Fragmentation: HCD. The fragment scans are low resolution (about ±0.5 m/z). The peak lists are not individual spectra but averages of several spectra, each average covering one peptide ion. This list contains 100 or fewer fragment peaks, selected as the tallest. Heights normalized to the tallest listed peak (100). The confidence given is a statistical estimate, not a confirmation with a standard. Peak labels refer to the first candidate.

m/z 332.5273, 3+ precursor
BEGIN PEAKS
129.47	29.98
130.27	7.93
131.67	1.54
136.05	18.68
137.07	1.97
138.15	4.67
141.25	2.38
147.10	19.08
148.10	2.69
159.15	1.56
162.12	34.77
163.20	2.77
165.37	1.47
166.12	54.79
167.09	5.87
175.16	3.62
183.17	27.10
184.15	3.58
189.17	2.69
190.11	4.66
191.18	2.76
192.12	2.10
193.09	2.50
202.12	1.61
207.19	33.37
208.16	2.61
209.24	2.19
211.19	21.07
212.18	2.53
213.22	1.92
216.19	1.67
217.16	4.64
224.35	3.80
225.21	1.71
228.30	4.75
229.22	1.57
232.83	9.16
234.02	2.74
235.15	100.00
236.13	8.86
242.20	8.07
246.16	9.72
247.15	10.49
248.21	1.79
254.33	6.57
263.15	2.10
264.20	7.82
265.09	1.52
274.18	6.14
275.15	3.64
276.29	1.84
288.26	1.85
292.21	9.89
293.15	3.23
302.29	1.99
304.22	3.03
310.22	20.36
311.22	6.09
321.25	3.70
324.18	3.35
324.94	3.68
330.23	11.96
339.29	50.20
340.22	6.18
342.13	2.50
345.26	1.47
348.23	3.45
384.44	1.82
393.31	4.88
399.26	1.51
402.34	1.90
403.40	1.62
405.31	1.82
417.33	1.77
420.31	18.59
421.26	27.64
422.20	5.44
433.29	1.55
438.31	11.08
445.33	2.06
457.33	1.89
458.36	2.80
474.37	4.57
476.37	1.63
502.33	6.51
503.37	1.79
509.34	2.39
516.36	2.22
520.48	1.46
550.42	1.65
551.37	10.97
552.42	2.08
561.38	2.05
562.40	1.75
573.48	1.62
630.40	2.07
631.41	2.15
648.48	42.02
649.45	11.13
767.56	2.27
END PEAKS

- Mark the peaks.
  147.10 is y1 +K, 310.22 is y2 +Y, 438.31 is y3 +Q, 551.37 is y4 +L, 648.48 is y5 +P, 393.31 is y6(2+) +H, 211.19 is b2 +LP, 348.23 is b3 +H, 445.33 is b4 +P, 292.21 is y2-H2O, 420.31 is y3-H2O, 421.26 is y3-NH3, 330.23 is b3-H2O, 183.17 is a2, 136.05 is Imm-Y, 422.20 is y3-NH3 iso1, 552.42 is y4 iso1, 649.45 is y5 iso1

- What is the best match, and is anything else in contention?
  {"LPHPLQYK": 0.99}

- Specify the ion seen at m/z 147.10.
  At m/z 147.10 the ion is y1, which denotes the last residue (K), charge 1+.